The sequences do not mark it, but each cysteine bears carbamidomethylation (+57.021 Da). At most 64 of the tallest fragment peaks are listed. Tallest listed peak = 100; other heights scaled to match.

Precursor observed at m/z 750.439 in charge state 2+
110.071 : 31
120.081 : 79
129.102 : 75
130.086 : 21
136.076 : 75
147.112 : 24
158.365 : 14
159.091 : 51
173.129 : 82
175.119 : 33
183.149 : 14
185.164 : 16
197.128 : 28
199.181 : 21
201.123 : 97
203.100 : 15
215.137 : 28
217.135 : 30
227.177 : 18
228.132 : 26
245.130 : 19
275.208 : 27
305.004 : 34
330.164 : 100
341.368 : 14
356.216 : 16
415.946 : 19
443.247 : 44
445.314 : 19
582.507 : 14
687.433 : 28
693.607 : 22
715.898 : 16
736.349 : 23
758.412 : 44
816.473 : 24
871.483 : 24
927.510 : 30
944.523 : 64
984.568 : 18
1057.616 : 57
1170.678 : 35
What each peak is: [(147.112, "y1 +K"), (275.208, "y2 +K"), (445.314, "y4 +GL"), (687.433, "y6 +IE"), (816.473, "y7 +E"), (944.523, "y8 +Q"), (1057.616, "y9 +L"), (201.123, "b2 +SL"), (330.164, "b3 +E"), (443.247, "b4 +L"), (129.102, "y1-H2O"), (130.086, "y1-NH3"), (927.510, "y8-NH3"), (173.129, "a2"), (356.216, "int LEL")]
Peptide call: SLELLQEIEGLKK (very strong, 99%)
PTMs: none
Monoisotopic mass: 1498.8607 Da
Share of listed intensity explained: 48%
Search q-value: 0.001
Order taken from the database: S1-L2, I8-E9, G10-L11

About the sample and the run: Digestion enzyme: trypsin. Data were collected with HCD fragmentation on Q Exactive HF-X.